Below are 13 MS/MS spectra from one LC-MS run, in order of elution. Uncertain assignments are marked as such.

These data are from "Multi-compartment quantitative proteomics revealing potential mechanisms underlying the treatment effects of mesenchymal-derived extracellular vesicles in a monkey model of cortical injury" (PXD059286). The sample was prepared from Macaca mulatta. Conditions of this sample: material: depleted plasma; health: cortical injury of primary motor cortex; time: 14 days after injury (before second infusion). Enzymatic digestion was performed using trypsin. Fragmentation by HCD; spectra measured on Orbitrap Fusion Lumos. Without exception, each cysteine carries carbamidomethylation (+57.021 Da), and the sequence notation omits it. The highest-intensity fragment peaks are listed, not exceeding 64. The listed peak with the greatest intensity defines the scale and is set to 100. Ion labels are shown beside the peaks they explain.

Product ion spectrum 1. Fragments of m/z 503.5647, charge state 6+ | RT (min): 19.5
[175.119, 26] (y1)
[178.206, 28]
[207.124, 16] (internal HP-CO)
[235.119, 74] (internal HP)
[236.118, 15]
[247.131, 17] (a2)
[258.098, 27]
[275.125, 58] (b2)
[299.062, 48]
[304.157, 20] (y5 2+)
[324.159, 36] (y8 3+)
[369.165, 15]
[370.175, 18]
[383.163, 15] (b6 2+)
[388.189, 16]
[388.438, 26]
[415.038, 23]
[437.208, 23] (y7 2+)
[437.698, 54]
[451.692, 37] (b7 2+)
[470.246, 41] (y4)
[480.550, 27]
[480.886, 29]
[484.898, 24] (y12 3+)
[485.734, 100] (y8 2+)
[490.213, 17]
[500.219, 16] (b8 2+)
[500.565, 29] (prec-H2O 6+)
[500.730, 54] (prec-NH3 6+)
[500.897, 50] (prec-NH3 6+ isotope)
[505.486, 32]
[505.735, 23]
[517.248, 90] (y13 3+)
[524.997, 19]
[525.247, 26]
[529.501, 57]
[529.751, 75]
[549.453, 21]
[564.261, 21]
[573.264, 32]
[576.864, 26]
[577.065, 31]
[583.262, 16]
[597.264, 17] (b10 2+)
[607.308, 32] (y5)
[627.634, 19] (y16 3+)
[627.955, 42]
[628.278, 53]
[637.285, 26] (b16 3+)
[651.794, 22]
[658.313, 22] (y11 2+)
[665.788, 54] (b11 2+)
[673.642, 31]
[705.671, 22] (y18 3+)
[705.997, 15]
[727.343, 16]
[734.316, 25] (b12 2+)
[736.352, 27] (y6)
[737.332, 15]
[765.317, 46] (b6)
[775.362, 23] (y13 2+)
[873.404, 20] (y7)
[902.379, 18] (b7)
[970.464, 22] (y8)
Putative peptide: HHSHEHHPHGHHPHAHHPHEHGTHR
Estimated confidence: 0.99
Modifications: none
Matched intensity: 55%
Bonds covered: 17 of 24
Observed mass: 3015.345 Da

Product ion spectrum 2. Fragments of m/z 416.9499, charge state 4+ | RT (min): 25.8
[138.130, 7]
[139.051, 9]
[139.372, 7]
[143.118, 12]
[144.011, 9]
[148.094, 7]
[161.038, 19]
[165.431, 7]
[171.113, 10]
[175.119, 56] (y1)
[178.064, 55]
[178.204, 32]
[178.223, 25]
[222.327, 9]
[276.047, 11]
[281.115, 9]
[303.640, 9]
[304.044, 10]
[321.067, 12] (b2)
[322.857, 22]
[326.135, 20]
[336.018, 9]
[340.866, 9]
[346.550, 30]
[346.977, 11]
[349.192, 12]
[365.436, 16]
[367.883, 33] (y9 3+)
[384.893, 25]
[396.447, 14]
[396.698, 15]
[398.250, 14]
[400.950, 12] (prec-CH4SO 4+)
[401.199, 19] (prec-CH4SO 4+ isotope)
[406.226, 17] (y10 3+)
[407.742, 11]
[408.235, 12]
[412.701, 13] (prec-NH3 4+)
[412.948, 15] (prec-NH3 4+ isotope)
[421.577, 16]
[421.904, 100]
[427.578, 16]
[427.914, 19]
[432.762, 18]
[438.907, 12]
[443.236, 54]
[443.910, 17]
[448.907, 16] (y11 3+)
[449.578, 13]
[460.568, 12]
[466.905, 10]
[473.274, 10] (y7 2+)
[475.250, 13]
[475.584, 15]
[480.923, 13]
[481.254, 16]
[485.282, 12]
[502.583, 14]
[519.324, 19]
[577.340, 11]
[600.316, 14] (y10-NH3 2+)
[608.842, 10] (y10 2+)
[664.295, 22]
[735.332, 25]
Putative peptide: CCQDGVTRLPM[Oxidation]RR
Estimated confidence: 0.90
Modifications: oxidation on M11
Matched intensity: 20%
Bonds covered: 5 of 12
Observed mass: 1663.770 Da

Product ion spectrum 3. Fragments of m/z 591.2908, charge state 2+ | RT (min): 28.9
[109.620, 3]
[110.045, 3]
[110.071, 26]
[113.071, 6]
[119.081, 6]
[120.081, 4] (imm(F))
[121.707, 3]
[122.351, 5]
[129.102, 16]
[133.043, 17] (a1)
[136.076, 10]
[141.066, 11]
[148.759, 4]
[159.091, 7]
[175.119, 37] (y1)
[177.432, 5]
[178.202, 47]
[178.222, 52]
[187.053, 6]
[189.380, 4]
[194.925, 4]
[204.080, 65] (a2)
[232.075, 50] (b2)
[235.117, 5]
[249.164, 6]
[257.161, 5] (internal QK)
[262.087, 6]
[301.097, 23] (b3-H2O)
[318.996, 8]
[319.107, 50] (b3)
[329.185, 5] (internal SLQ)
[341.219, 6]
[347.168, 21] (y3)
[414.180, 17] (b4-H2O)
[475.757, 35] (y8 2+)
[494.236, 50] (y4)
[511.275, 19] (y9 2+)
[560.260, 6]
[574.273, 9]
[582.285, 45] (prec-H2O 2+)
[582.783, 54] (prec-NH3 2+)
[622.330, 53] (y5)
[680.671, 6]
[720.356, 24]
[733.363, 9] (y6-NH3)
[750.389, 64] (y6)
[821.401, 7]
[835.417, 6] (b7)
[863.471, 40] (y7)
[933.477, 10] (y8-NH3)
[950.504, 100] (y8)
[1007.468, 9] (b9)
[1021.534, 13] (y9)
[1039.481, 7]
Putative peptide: CASLQKFGDR
Estimated confidence: 0.99
Modifications: only the fixed ones
Matched intensity: 72%
Bonds covered: 8 of 9
Observed mass: 1180.567 Da

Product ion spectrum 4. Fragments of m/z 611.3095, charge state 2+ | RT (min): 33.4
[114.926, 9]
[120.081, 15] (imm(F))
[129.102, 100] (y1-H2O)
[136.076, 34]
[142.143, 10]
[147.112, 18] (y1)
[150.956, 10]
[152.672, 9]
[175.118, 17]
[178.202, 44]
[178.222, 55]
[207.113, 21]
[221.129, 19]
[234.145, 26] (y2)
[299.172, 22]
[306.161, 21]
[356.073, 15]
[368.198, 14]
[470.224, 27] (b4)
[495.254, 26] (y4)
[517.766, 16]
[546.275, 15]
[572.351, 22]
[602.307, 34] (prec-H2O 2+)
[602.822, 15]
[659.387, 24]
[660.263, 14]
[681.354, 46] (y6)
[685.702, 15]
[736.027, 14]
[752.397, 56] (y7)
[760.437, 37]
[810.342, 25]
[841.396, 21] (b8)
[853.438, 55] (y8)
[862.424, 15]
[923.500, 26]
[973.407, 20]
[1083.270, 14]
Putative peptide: [Gln->pyro-Glu]-QEKTASVNFSK
Estimated confidence: 0.99
Modifications: cyclisation to pyroglutamate on the N-terminus
Matched intensity: 43%
Bonds covered: 7 of 10
From protein: Inter-alpha-trypsin inhibitor heavy chain 4 (ITIH4, F7GAG4)
Observed mass: 1220.604 Da

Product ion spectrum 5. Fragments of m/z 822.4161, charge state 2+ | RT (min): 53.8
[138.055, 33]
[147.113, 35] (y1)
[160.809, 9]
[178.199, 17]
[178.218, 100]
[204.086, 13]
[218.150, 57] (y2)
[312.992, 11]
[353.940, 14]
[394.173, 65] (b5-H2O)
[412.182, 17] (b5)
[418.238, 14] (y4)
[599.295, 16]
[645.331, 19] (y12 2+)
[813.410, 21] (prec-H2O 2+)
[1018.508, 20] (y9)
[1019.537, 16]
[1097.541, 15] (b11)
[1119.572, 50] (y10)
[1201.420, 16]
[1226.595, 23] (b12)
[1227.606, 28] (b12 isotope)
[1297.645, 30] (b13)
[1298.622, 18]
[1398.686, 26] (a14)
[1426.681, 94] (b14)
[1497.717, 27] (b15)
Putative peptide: [Gln->pyro-Glu]-QVGSGITTDRVEAEAK
Estimated confidence: 0.99
Modifications: cyclisation to pyroglutamate on the N-terminus
Matched intensity: 67%
Bonds covered: 9 of 15
Observed mass: 1642.818 Da

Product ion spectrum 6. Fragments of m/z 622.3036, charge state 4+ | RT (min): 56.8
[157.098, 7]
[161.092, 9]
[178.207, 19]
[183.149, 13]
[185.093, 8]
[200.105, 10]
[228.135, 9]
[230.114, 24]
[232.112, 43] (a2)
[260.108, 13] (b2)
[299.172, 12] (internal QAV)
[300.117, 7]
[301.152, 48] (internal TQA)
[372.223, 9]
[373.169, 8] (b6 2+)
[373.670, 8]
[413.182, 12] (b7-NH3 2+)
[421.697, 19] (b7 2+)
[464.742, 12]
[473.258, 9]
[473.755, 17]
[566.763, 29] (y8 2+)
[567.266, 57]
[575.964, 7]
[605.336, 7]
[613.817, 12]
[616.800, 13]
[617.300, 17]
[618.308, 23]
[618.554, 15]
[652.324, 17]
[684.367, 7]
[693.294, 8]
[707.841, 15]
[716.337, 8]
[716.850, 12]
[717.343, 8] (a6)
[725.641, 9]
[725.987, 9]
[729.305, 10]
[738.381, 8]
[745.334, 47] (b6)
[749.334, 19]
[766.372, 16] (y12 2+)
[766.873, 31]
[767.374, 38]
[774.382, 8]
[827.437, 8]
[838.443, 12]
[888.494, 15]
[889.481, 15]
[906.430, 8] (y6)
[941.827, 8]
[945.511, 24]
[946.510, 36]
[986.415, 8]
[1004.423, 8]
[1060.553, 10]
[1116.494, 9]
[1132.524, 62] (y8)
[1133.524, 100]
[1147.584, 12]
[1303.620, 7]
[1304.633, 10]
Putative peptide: CVQKDNPLTQAVPECQRWEK
Estimated confidence: 0.90
Modifications: only the fixed ones
Matched intensity: 29%
Bonds covered: 6 of 19
Observed mass: 2485.185 Da

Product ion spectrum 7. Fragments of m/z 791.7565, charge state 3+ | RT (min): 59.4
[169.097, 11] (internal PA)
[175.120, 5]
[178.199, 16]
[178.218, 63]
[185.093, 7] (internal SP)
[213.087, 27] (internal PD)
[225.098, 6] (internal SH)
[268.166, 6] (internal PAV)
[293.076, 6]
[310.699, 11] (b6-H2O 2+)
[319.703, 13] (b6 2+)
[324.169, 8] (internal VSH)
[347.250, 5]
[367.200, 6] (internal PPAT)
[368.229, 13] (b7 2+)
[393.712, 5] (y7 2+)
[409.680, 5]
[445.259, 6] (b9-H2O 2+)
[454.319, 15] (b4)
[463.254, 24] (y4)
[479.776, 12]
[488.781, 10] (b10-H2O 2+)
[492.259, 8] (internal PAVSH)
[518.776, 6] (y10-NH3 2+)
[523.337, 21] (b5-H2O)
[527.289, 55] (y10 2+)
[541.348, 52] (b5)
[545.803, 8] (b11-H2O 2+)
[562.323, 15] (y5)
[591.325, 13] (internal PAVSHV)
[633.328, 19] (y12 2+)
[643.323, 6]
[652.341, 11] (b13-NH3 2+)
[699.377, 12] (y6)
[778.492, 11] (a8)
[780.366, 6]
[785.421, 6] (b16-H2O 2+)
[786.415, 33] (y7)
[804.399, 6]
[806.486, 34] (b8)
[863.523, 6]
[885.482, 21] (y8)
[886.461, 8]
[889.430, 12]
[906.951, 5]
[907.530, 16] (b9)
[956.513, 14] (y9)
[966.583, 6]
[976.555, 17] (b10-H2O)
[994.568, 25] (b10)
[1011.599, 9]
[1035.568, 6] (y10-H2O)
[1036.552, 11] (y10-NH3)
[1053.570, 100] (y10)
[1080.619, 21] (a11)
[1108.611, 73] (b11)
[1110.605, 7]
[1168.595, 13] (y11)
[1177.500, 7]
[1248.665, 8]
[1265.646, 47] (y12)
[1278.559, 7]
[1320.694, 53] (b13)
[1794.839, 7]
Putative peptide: RLAISPPATSNPDPAVSHVTNTK
Estimated confidence: 0.99
Modifications: none
Matched intensity: 81%
Bonds covered: 16 of 22
From protein: Inter-alpha-trypsin inhibitor heavy chain 4 (ITIH4, F7GAG4)
Observed mass: 2372.248 Da

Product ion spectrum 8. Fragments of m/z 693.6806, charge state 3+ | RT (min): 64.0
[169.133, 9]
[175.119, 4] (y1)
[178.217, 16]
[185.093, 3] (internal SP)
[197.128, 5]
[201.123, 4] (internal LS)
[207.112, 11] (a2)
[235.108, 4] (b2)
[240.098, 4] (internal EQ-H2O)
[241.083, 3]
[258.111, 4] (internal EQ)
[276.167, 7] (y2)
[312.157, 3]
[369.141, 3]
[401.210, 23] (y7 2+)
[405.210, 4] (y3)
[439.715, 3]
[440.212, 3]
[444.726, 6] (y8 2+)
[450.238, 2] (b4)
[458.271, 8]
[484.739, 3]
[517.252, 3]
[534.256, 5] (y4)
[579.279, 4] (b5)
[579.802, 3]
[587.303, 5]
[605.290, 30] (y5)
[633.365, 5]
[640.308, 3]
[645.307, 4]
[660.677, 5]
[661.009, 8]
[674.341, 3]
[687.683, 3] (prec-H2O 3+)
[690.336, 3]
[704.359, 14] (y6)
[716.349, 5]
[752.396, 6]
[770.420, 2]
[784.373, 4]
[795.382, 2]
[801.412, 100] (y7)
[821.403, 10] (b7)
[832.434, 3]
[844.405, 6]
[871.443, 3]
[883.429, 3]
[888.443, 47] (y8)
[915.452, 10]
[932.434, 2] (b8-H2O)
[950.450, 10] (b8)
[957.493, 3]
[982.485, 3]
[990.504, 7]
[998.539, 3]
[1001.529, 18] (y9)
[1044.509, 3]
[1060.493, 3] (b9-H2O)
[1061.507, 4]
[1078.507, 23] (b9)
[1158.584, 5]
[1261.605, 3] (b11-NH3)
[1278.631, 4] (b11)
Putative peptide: AYKSELEEQLSPVAEETR
Estimated confidence: 0.99
Modifications: none
Matched intensity: 68%
Bonds covered: 14 of 17
From protein: Apolipoprotein E (APOE, Q28502)
Observed mass: 2078.020 Da
Probably mixed in: VPEARPNSMVVEHPEFLK/3 at m/z 693.70, with b2 197.128, y5 633.365, y6 770.420, b9 982.485, y8 998.539

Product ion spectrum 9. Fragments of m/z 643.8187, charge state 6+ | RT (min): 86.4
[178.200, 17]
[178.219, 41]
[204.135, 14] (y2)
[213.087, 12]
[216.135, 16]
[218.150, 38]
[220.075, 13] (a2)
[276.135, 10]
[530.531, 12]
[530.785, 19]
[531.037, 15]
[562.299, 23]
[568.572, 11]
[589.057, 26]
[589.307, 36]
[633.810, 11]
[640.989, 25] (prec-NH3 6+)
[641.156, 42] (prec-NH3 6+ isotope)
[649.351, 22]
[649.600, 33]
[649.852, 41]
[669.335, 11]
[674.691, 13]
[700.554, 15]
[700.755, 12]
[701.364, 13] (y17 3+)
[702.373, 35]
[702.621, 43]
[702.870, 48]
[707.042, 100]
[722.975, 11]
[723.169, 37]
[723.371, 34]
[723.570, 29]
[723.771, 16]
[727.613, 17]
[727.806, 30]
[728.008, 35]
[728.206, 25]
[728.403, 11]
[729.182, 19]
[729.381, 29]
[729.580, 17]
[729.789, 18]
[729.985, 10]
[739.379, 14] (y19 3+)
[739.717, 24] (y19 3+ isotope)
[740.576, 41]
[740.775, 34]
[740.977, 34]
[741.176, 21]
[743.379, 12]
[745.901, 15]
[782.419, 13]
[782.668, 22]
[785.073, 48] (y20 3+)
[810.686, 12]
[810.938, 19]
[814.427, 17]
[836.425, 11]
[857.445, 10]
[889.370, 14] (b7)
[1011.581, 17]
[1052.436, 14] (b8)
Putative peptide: CSLRPCDYPDIKHGGLYYESMRRPYFPVPVGK
Estimated confidence: 0.60
Observed mass: 3856.869 Da

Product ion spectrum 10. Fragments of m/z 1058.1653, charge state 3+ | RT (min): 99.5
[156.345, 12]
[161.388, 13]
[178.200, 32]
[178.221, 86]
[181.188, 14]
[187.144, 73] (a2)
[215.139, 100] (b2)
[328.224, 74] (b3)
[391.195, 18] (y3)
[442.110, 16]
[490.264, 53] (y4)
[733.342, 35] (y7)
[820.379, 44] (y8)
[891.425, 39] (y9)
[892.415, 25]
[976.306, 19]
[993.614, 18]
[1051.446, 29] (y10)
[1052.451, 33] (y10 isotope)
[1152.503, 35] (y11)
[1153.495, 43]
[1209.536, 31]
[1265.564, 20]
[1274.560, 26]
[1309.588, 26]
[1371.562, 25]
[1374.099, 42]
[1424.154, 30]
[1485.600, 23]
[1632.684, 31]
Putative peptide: TLLVEAEGIEQEKTFNSMTCASGADVSER
Estimated confidence: 0.90
Modifications: only the fixed ones
Matched intensity: 50%
Bonds covered: 9 of 28
From protein: PZP alpha-2-macroglobulin like (LOC100430319, A0A1D5QF45)
Observed mass: 3171.474 Da

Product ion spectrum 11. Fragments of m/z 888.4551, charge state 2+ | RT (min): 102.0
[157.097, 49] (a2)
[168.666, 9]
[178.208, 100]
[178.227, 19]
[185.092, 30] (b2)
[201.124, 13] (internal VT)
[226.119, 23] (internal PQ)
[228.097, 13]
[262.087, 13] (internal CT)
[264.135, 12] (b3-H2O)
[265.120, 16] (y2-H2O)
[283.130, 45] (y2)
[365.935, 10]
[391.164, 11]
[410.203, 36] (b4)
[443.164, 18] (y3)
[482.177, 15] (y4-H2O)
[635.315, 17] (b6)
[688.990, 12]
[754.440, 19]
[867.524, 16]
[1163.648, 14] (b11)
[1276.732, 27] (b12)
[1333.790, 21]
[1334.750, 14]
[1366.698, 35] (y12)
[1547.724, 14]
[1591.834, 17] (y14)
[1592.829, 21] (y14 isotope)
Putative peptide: SPPQPQKVTSLLGCTY
Estimated confidence: 0.90
Modifications: only the fixed ones
Matched intensity: 61%
Bonds covered: 7 of 15
From protein: Hemopexin (EGK_06541, G7NE15)
Observed mass: 1774.896 Da

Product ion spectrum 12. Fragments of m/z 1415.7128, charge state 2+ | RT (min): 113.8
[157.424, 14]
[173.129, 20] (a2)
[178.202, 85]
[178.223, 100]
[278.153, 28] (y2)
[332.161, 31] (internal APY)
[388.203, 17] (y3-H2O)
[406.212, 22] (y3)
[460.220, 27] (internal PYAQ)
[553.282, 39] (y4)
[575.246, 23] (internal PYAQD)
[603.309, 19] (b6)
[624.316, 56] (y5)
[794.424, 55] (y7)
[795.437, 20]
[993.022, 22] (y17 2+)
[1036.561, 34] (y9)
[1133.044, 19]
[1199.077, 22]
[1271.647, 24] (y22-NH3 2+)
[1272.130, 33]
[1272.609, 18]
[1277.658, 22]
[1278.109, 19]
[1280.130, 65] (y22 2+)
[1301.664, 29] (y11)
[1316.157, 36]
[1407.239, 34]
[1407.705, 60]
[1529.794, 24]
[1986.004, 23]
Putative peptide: SLAPYAQDAQEKLNHQLEGLAFQMK
Estimated confidence: 0.90
Modifications: none
Matched intensity: 49%
Bonds covered: 10 of 24
Observed mass: 2829.411 Da

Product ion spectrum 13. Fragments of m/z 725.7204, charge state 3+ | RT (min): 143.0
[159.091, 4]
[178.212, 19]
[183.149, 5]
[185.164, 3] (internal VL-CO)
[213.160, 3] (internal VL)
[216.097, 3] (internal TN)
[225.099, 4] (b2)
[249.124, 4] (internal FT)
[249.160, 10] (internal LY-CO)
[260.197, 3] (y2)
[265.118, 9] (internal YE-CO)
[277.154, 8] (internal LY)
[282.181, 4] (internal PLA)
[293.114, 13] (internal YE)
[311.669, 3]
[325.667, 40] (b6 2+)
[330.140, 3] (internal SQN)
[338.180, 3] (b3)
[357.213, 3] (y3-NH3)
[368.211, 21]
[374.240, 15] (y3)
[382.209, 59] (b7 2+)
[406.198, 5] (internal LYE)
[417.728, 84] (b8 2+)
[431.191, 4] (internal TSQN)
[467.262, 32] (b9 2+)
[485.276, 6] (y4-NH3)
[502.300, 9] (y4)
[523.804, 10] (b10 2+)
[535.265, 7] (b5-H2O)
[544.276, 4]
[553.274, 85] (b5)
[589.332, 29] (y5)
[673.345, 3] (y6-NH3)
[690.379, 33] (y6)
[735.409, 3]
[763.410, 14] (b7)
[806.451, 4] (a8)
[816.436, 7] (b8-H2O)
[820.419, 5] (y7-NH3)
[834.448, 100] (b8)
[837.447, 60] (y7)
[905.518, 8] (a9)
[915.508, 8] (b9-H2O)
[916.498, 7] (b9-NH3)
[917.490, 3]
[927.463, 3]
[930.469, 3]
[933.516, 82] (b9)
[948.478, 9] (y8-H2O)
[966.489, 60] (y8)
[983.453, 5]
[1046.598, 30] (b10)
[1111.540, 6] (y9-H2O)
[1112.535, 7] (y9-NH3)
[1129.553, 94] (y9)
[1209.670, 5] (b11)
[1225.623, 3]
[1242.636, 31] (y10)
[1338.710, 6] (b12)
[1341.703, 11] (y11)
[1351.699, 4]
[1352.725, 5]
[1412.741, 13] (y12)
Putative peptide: HSITNPLAVLYEFTSQNIK
Estimated confidence: 0.99
Modifications: none
Matched intensity: 93%
Bonds covered: 15 of 18
Observed mass: 2174.139 Da